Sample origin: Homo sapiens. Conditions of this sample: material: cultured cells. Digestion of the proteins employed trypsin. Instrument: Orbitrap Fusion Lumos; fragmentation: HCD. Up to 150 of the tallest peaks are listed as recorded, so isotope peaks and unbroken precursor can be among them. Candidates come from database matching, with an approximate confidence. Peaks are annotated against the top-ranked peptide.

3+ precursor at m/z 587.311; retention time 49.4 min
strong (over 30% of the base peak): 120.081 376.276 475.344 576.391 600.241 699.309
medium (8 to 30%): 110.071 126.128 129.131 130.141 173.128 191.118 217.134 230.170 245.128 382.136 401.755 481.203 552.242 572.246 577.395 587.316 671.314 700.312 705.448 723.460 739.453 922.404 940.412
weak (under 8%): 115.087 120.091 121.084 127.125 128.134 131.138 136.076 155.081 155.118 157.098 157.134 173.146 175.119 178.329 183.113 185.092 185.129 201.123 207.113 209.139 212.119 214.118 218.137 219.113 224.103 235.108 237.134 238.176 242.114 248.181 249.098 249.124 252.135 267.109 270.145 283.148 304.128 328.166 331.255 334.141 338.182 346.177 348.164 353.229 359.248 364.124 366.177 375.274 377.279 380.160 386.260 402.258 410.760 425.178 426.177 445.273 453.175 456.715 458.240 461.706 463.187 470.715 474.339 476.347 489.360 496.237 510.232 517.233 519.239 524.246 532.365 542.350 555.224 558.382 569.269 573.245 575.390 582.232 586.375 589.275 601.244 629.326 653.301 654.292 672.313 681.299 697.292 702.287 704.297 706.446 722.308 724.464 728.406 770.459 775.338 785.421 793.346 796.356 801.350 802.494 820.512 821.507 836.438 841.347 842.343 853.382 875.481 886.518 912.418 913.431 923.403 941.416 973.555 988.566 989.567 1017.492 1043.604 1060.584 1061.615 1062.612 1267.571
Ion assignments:
y1+	376.276
y2+	475.344
y2++	238.176
y3+	576.391
y4+	723.460
y5+	820.512
y5++	410.760
y8+	1061.615
b2+	219.113
b3+	334.141
b4+	463.187
b5+	600.241
b6+	699.309
b7+	796.356
b8+	853.382
b9+	940.412
b9++	470.715
b10++	519.239
y1-NH3+	359.248
y3-H2O+	558.382
y4-H2O+	705.448
y4-H2O++	353.229
y5-H2O+	802.494
y5-H2O++	401.755
y6-H2O++	445.273
y8-H2O+	1043.604
b5-H2O+	582.232
b6-H2O+	681.299
b9-H2O+	922.404
b9-H2O++	461.706
b10-H2O++	510.232
b12-H2O+	1267.571
a2+	191.118
a5+	572.246
a6+	671.314
a9+	912.418
internal-PG	155.081
internal-SP-CO	157.098
internal-TV-CO	173.128
internal-TV-H2O	183.113
internal-SP	185.092
internal-TV	201.123
internal-HV-CO	209.139
internal-PF-CO	217.134
internal-PGS-H2O	224.103
internal-HV	237.134
internal-PGS	242.114
internal-PF	245.128
internal-EH-H2O	249.098
internal-FT	249.124
internal-EH	267.109
internal-PFT-H2O	328.166
internal-PFT	346.177
internal-EHV-H2O	348.164
internal-DEH-H2O	364.124
internal-EHV	366.177
internal-DEH	382.136
internal-ADEH	453.175
internal-DEHV	481.203
immonium H	110.071
immonium F	120.081
cleaved tag	230.170
reporter	126.128
reporter	127.125
reporter	128.134
reporter	129.131
reporter	130.141
reporter	131.138
immonium F iso1	121.084
internal-PF-CO iso1	218.137
y1+ iso1	377.279
y5-H2O++ iso1	402.258
y2+ iso1	476.347
a5+ iso1	573.245
y3+ iso1	577.395
b5+ iso1	601.244
a6+ iso1	672.313
b6+ iso1	700.312
y4-H2O+ iso1	706.446
y4+ iso1	724.464
b9-H2O+ iso1	923.403
b9+ iso1	941.416
y8+ iso1	1062.612
What it could be:
1. FADEHVPGSPFTVK[+229.1629] (confidence 99%)
Modifications: a TMT 6/10/11-plex tag on K14
Formula: C79[13C]4H123N18[15N]O23
Calculated mass: 1758.9144 Da
Matched intensity: 84%
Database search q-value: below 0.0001
From protein: Filamin-B (FLNB, O75369)
Position in protein: 2075-2088
Taxon: Homo sapiens
Neutral mass: 1758.911 Da